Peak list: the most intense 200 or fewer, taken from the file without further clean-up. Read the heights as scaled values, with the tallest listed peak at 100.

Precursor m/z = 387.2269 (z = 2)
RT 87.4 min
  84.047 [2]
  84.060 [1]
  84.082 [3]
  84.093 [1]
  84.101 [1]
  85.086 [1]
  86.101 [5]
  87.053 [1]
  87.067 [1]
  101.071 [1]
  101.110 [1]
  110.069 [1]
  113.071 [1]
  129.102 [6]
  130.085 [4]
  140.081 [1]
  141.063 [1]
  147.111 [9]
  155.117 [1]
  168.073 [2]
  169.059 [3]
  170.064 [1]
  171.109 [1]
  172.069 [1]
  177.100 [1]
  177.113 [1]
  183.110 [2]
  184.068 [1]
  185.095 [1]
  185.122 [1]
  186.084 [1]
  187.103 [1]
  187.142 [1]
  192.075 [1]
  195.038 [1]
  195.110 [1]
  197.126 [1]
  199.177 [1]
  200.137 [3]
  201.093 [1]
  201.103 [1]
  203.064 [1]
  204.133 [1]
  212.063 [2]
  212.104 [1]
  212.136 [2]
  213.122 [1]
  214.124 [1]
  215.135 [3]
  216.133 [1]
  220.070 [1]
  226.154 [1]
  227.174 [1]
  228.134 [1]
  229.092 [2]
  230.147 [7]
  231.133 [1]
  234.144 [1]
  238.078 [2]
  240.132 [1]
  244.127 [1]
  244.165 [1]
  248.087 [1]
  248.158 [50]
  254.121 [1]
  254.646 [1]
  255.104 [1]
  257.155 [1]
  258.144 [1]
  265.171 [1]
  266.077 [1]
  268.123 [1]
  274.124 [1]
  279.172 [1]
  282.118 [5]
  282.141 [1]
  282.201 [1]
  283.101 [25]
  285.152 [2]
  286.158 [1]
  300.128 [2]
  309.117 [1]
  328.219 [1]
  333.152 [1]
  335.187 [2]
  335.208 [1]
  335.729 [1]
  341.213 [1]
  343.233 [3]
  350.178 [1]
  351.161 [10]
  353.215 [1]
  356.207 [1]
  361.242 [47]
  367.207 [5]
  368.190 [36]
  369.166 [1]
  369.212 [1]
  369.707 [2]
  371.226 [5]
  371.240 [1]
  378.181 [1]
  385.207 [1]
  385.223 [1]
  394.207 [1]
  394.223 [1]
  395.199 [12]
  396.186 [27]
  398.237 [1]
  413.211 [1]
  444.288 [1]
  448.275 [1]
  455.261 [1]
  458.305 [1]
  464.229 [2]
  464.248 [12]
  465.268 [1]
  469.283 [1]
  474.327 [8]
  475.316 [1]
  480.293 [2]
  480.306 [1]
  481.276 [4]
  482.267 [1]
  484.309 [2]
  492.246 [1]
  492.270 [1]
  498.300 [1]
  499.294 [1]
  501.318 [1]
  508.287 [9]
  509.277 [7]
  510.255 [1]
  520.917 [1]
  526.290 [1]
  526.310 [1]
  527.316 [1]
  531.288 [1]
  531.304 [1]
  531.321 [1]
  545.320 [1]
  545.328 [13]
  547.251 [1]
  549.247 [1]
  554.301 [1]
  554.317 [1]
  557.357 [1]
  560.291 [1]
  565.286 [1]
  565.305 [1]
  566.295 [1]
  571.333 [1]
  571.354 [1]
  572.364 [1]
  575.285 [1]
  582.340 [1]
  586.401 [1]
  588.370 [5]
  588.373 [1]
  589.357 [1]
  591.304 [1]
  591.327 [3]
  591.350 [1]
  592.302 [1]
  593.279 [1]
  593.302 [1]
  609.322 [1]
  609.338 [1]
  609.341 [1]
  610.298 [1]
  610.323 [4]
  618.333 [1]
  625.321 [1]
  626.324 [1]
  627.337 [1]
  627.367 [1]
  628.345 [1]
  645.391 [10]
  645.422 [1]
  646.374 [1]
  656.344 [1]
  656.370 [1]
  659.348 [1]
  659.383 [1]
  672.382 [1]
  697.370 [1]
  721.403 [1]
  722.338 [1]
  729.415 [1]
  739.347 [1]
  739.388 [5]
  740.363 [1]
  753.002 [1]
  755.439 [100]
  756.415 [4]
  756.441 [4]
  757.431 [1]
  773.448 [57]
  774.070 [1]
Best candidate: QGNIITK
ID confidence: firm, 99%
Alternative assignments: nothing close
Mods: none
Calculated monoisotopic mass: 772.4443 Da
Explained intensity: 51%
Backbone bonds with an ion: 6 of 6
Measured neutral mass: 772.439 Da
Order taken from the database: none
Ion assignments: 101.071 is a1+, 129.102 is y1-H2O+, 130.085 is y1-NH3+, 147.111 is y1+, 168.073 is b2-H2O+, 169.059 is b2-NH3+, 170.064 is b2-NH3+ 13C, 172.069 is int(GN), 186.084 is b2+, 187.142 is int(IT-CO), 197.126 is int(IT-H2O), 200.137 is int(NI-CO), 215.135 is int(IT), 227.174 is int(II), 228.134 is int(NI), 230.147 is y2-H2O+, 231.133 is y2-NH3+, 248.158 is y2+, 282.118 is b3-H2O+, 283.101 is b3-NH3+, 285.152 is int(GNI), 286.158 is int(GNI) 13C, 300.128 is b3+, 328.219 is int(IIT), 341.213 is int(NII), 343.233 is y3-H2O+, 361.242 is y3+, 395.199 is b4-H2O+, 396.186 is b4-NH3+, 398.237 is int(GNII), 413.211 is b4+, 474.327 is y4+, 498.300 is a5+, 508.287 is b5-H2O+, 509.277 is b5-NH3+, 526.290 is b5+, 571.333 is y5-NH3+, 588.370 is y5+, 609.341 is b6-H2O+, 610.323 is b6-NH3+, 627.337 is b6+, 627.367 is y6-H2O+, 645.391 is y6+, 773.448 is parent+

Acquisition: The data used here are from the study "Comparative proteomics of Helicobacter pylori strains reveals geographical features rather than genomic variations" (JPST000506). Recorded for this sample: organism: Helicobacter pylori. Peptides were produced with trypsin as the protease.